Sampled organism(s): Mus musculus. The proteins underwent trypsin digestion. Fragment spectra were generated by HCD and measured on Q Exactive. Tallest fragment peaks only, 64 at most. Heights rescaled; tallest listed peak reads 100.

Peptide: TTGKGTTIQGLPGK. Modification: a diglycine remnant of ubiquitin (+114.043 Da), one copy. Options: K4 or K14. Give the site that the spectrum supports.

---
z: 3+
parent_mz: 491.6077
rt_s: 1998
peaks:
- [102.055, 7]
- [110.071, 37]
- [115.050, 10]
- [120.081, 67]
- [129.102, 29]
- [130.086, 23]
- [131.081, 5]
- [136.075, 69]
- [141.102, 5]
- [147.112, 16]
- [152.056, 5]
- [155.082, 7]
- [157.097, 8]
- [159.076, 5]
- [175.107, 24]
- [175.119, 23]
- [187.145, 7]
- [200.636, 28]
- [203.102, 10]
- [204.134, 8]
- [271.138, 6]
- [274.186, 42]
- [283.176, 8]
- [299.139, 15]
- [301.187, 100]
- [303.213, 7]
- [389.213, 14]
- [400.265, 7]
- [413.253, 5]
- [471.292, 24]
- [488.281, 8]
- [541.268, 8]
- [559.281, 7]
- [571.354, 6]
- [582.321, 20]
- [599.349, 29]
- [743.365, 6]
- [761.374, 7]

The site turns out to be K4: TTGK(gg)GTTIQGLPGK. There is a fit between y3 at 301.187, y5 at 471.292 and y6 at 599.349 and K4, and none between y3 at 301.187, y5 at 471.292 and y6 at 599.349 and K14.

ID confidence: high, 99%
What each peak is: y1 = 147.112; y2 = 204.134; y3 = 301.187; y5 = 471.292; y6 = 599.349; b2 = 203.102; b5 = 559.281; b7 = 761.374; y1-H2O = 129.102; y1-NH3 = 130.086; y3-H2O = 283.176; y6-NH3 = 582.321; b5-H2O = 541.268; b5-H2O 2+ = 271.138; b7-H2O = 743.365; a2 = 175.107; int. TG-CO = 131.081; int. PG = 155.082; int. TG = 159.076